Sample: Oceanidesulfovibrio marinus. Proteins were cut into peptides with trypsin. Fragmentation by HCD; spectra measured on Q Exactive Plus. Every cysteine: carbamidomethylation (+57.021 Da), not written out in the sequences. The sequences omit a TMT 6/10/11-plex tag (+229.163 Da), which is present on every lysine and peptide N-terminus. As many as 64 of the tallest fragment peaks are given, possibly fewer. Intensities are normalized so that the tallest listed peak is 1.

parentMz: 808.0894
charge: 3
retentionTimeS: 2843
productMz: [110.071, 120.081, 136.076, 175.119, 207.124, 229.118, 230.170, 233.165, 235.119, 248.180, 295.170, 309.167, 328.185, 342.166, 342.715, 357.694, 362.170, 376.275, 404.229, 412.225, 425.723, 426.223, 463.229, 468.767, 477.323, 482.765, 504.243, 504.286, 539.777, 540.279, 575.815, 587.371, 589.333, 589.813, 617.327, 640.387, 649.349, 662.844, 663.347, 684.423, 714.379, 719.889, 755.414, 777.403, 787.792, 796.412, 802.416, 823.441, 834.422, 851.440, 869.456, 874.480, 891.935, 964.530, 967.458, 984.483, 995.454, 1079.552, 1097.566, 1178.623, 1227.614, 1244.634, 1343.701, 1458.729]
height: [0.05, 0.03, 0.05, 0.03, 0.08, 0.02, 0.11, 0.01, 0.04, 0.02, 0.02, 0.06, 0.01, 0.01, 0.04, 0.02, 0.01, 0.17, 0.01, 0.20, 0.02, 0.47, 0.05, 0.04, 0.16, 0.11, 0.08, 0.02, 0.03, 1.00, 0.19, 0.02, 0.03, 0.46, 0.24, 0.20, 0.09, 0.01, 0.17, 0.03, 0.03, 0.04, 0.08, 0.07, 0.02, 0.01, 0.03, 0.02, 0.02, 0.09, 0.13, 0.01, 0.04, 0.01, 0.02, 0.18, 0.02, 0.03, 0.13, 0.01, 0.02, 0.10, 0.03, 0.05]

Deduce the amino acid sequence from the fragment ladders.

The precursor, m/z 808.0894 with charge state 3+, has neutral mass 2421.246 Da.

Stepping through the y ions from the C-terminus, beginning from water plus a proton (19.018):
y1 376.275: +357.257 = K(+229.16)
y2 477.323: +101.048 = T
y3 640.387: +163.064 = Y
y4 755.414: +115.027 = D
y5 869.456: +114.042 = N
y6 984.483: +115.027 = D
y7 1097.566: +113.083 = L/I
y8 1244.634: +147.068 = F
y9 1343.701: +99.067 = V
y10 1458.729: +115.028 = D
Delta (MH+ - last y): 963.52 = residues not identified by this step

Beginning at a proton (1.007), read the b ions from the N-terminus:
b2 504.243: +503.236 = a gap that may be C(+57.02) + N, after taking off the terminal +229.16 (this step gives no order)
b3 617.327: +113.084 = L/I
b4 714.379: +97.052 = P
b5 851.440: +137.061 = H
b6 964.530: +113.090 = L/I
b7 1079.552: +115.022 = D
b8 1178.623: +99.071 = V

What the steps support is [503.236 Da]LPHLDVFLDNDYTK; they leave the rest open. I and L are not distinguished.

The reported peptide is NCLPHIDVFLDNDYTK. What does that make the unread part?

Gap 503.236 -> [TMT6plex]-NC[Carbamidomethyl] (503.237)
Whole peptide: calculated 2421.240 Da, measured 2421.246.

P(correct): 0.99
Identified fragments:
540.279  b7++
426.223  b5++
589.813  b8++
617.327  b3
640.387  y3
984.483  y6
663.347  b9++
376.275  y1
477.323  y2
869.456  y5
1097.566  y7
482.765  b6++
230.170  intact tag
1244.634  y8
851.440  b5
207.124  internal PH-CO
504.243  b2
755.414  y4
777.403  b11++
463.229  internal PHID
110.071  imm(H)
136.076  imm(Y)
1458.729  y10
719.889  b10++
235.119  internal PH
891.935  b13++
802.416  precursor-NH3+++
589.333  a3
1343.701  y9
1079.552  b7
120.081  imm(F)
714.379  b4
967.458  y6-NH3
834.422  b12++
823.441  a5
1227.614  y8-NH3
229.118  internal ID
964.530  b6
1178.623  b8
362.170  internal DVF
328.185  internal IDV